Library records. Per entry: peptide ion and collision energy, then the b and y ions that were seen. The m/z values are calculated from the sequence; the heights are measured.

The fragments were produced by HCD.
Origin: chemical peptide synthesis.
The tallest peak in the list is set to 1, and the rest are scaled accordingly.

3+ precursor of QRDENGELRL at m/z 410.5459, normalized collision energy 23
(132.102, 0.08) y(1)+
(201.147, 0.04) y(3)++
(265.122, 0.03) b(4)++
(285.167, 0.05) b(2)+
(288.203, 0.24) y(2)+
(294.179, 0.03) y(5)++
(322.143, 0.08) b(5)++
(350.654, 0.04) b(6)++
(400.194, 0.04) b(3)+
(401.287, 1.00) y(3)+
(415.175, 0.01) b(7)++
(529.237, 0.20) b(4)+
(530.330, 0.21) y(4)+
(549.768, 0.02) b(9)++
(551.286, 0.04) y(9)++
(587.351, 0.41) y(5)+
(643.279, 0.10) b(5)+
(700.301, 0.12) b(6)+
(701.394, 0.04) y(6)+
(829.344, 0.02) b(7)+

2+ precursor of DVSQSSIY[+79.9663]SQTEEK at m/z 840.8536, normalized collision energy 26
(147.113, 0.05) y(1)+
(215.103, 0.38) b(2)+
(276.155, 0.08) y(2)+
(302.135, 0.07) b(3)+
(405.198, 0.04) y(3)+
(506.246, 0.16) y(4)+
(517.225, 0.18) b(5)+
(690.290, 0.14) y(11)++
(721.336, 0.35) y(6)+
(733.806, 0.61) y(12)++
(964.366, 0.91) y(7)+
(1077.450, 0.41) y(8)+
(1164.482, 0.79) y(9)+
(1251.514, 1.00) y(10)+
(1466.605, 0.07) y(12)+

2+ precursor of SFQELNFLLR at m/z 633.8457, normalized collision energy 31
(175.119, 0.32) y(1)+
(235.108, 0.40) b(2)+
(288.203, 0.30) y(2)+
(363.166, 0.17) b(3)+
(388.245, 0.02) y(6)++
(401.287, 0.24) y(3)+
(492.209, 0.19) b(4)+
(516.795, 0.10) y(8)++
(548.355, 0.27) y(4)+
(590.330, 0.04) y(9)++
(605.293, 0.04) b(5)+
(662.398, 0.65) y(5)+
(775.482, 0.70) y(6)+
(866.404, 0.02) b(7)+
(904.525, 1.00) y(7)+
(1032.584, 0.70) y(8)+

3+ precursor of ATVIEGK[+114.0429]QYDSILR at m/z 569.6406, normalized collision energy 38
(173.092, 0.29) b(2)+
(175.119, 0.33) y(1)+
(272.160, 0.05) b(3)+
(288.203, 0.21) y(2)+
(385.245, 0.02) b(4)+
(401.287, 0.12) y(3)+
(488.319, 0.79) y(4)+
(514.287, 0.01) b(5)+
(568.807, 0.08) y(8)++
(597.317, 0.05) y(9)++
(603.346, 0.66) y(5)+
(661.839, 0.03) y(10)++
(718.381, 0.02) y(11)++
(766.409, 1.00) y(6)+
(894.468, 0.91) y(7)+
(1136.606, 0.07) y(8)+
(1193.627, 0.29) y(9)+
(1306.627, 0.01) b(11)+
(1322.670, 0.17) y(10)+
(1435.754, 0.02) y(11)+

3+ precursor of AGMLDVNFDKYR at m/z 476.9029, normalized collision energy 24
(129.066, 0.07) b(2)+
(175.119, 0.01) y(1)+
(260.106, 0.08) b(3)+
(338.182, 0.02) y(2)+
(373.190, 0.01) b(4)+
(421.711, 0.06) y(6)++
(466.277, 0.04) y(3)+
(471.246, 0.18) y(7)++
(528.759, 0.57) y(8)++
(581.304, 0.04) y(4)+
(585.301, 1.00) y(9)++
(650.821, 0.37) y(10)++
(679.332, 0.65) y(11)++
(728.373, 0.04) y(5)+
(842.416, 0.10) y(6)+
(941.484, 0.03) y(7)+
(1056.511, 0.04) y(8)+
(1169.595, 0.01) y(9)+

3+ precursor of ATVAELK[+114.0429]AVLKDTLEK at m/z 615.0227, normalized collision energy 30
(147.113, 0.04) y(1)+
(173.092, 0.14) b(2)+
(272.160, 0.03) b(3)+
(276.155, 0.03) y(2)+
(343.198, 0.03) b(4)+
(423.750, 0.01) y(7)++
(490.287, 0.04) y(4)+
(508.803, 0.01) y(9)++
(585.324, 0.01) b(6)+
(605.314, 0.03) y(5)+
(629.872, 0.13) y(10)++
(686.414, 0.22) y(11)++
(733.409, 0.04) y(6)+
(750.935, 0.35) y(12)++
(786.454, 1.00) y(13)++
(827.462, 0.02) b(7)+
(835.988, 0.50) y(14)++
(846.493, 0.05) y(7)+
(886.512, 0.05) y(15)++
(945.562, 0.04) y(8)+
(1016.599, 0.07) y(9)+
(1258.737, 0.01) y(10)+

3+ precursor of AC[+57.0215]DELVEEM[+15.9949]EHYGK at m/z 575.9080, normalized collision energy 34
(147.113, 0.22) y(1)+
(204.134, 0.62) y(2)+
(232.075, 0.65) b(2)+
(347.102, 0.31) b(3)+
(367.198, 0.59) y(3)+
(455.192, 0.07) y(7)++
(476.145, 0.13) b(4)+
(504.257, 0.65) y(4)+
(519.714, 0.29) y(8)++
(569.248, 0.23) y(9)++
(625.790, 0.07) y(10)++
(633.299, 0.27) y(5)+
(780.334, 0.34) y(6)+
(909.377, 0.46) y(7)+
(1038.420, 1.00) y(8)+
(1137.488, 0.48) y(9)+

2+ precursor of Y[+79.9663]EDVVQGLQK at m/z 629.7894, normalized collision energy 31
(147.113, 0.20) y(1)+
(275.171, 0.15) y(2)+
(373.080, 0.76) b(2)+
(388.255, 0.05) y(3)+
(445.277, 0.55) y(4)+
(488.106, 0.48) b(3)+
(573.336, 0.47) y(5)+
(587.175, 0.16) b(4)+
(672.404, 1.00) y(6)+
(686.243, 0.06) b(5)+
(771.472, 0.30) y(7)+
(886.499, 0.73) y(8)+
(1015.542, 0.07) y(9)+

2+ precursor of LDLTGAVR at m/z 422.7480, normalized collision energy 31
(175.119, 0.19) y(1)+
(229.118, 0.42) b(2)+
(274.187, 0.03) y(2)+
(342.202, 0.03) b(3)+
(345.224, 0.04) y(3)+
(402.246, 0.71) y(4)+
(443.250, 0.02) b(4)+
(503.294, 1.00) y(5)+
(616.378, 0.91) y(6)+
(731.405, 0.69) y(7)+

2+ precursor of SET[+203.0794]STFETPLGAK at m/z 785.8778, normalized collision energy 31
(147.113, 0.02) y(1)+
(217.082, 0.30) b(2)+
(275.171, 0.09) y(3)+
(482.261, 0.03) y(9)++
(485.308, 1.00) y(5)+
(586.356, 0.42) y(6)+
(715.398, 0.34) y(7)+
(862.467, 0.36) y(8)+
(963.515, 0.24) y(9)+
(1050.547, 0.24) y(10)+

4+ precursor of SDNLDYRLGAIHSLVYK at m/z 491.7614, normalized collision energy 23
(203.066, 0.30) b(2)+
(310.176, 0.02) y(2)+
(317.109, 0.07) b(3)+
(373.713, 0.05) y(6)++
(409.245, 0.01) y(3)+
(419.587, 0.01) y(11)+++
(430.193, 0.03) b(4)+
(430.255, 0.01) y(7)++
(452.562, 0.01) b(12)+++
(473.942, 0.67) y(12)+++
(494.285, 0.02) y(9)++
(512.284, 0.29) y(13)+++
(522.329, 0.02) y(4)+
(545.220, 0.06) b(5)+
(549.979, 0.31) y(14)+++
(550.827, 0.02) y(10)++
(587.993, 1.00) y(15)+++
(609.361, 0.08) y(5)+
(626.335, 0.33) y(16)+++
(710.409, 0.04) y(12)++
(746.420, 0.03) y(6)+
(767.922, 0.15) y(13)++
(824.464, 0.03) y(14)++

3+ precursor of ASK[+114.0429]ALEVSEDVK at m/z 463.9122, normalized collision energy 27
(147.113, 0.10) y(1)+
(159.076, 0.06) b(2)+
(236.629, 0.02) b(4)++
(246.181, 0.24) y(2)+
(289.145, 0.05) y(5)++
(293.171, 0.02) b(5)++
(338.679, 0.07) y(6)++
(357.693, 0.06) b(6)++
(361.208, 0.10) y(3)+
(401.214, 0.07) b(3)+
(472.251, 0.12) b(4)+
(490.251, 0.14) y(4)+
(577.283, 1.00) y(5)+
(585.336, 0.18) b(5)+
(616.330, 0.07) y(10)++
(659.846, 0.04) y(11)++
(676.351, 0.61) y(6)+
(714.378, 0.41) b(6)+
(805.394, 0.29) y(7)+
(813.446, 0.04) b(7)+
(918.478, 0.05) y(8)+
(989.515, 0.03) y(9)+

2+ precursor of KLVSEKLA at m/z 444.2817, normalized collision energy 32
(203.139, 0.38) y(2)+
(242.186, 0.21) b(2)+
(331.234, 0.34) y(3)+
(341.255, 0.28) b(3)+
(399.758, 0.14) b(7)++
(428.287, 0.07) b(4)+
(460.277, 0.07) y(4)+
(547.309, 0.34) y(5)+
(557.329, 1.00) b(5)+
(646.377, 0.48) y(6)+
(685.424, 0.52) b(6)+
(759.461, 0.24) y(7)+

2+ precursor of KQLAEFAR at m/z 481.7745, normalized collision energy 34
(175.119, 0.32) y(1)+
(246.156, 0.05) y(2)+
(257.161, 0.10) b(2)+
(370.245, 0.06) b(3)+
(393.224, 0.21) y(3)+
(441.282, 0.01) b(4)+
(522.267, 0.15) y(4)+
(593.304, 0.50) y(5)+
(706.388, 1.00) y(6)+
(834.447, 0.54) y(7)+